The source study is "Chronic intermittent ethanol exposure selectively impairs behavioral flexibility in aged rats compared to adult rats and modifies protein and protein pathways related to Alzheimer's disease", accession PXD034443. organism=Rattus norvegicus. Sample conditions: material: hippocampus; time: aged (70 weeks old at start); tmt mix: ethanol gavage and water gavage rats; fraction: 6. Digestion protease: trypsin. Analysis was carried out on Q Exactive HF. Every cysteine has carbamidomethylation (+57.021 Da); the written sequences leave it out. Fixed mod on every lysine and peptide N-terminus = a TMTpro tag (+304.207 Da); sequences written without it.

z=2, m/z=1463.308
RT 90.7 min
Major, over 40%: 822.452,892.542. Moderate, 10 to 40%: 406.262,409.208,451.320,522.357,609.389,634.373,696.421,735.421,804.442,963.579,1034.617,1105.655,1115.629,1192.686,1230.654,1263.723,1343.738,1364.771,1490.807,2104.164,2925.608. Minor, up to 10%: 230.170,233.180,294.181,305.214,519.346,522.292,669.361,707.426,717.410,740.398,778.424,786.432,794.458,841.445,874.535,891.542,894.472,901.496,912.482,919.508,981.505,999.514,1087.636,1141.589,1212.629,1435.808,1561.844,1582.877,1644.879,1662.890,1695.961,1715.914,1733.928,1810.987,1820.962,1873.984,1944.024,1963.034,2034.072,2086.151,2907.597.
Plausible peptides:
  TIDTSPPVDIFATASAAAPVSSAK	99%
Elemental formula: C118[13C]14H215N27[15N]4O42
Monoisotopic mass: 2924.5992 Da
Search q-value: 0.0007
Species: Rattus norvegicus
Explained peaks:
| m/z | ion |
|---|---|
| 892.542 | y6 |
| 822.452 | b5 |
| 634.373 | b3 |
| 963.579 | y7 |
| 696.421 | y4 |
| 1230.654 | b9 |
| 2925.608 | p |
| 735.421 | b4 |
| 2104.164 | y19 |
| 1034.617 | y8 |
| 1343.738 | b10 |
| 451.320 | y1 |
| 804.442 | b5-H2O |
| 1192.686 | y10 |
| 609.389 | y3 |
| 406.262 | b1 |
| 1490.807 | b11 |
| 1263.723 | y11 |
| 1105.655 | y9 |
| 409.208 | internal PPVD |
| 522.357 | y2 |
| 1364.771 | y12 |
| 1115.629 | b8 |
| 794.458 | a5 |
| 519.346 | b2 |
| 1561.844 | b12 |
| 1435.808 | y13 |
| 1582.877 | y14 |
| 522.292 | internal PPVDI |
| 1662.890 | b13 |
| 1715.914 | b14-H2O |
| 901.496 | b6-H2O |
| 305.214 | whole tag |
| 2034.072 | b18 |
| 1963.034 | b17 |
| 669.361 | internal PPVDIF |
| 919.508 | b6 |
| 1695.961 | y15 |
| 874.535 | y6-H2O |
| 1733.928 | b14 |
| 1873.984 | b16-H2O |
| 1087.636 | y9-H2O |
| 1820.962 | b15 |
| 717.410 | b4-H2O |
| 294.181 | internal PPV |
| 1810.987 | y16 |
| 2086.151 | y19-H2O |
| 707.426 | a4 |
| 1644.879 | b13-H2O |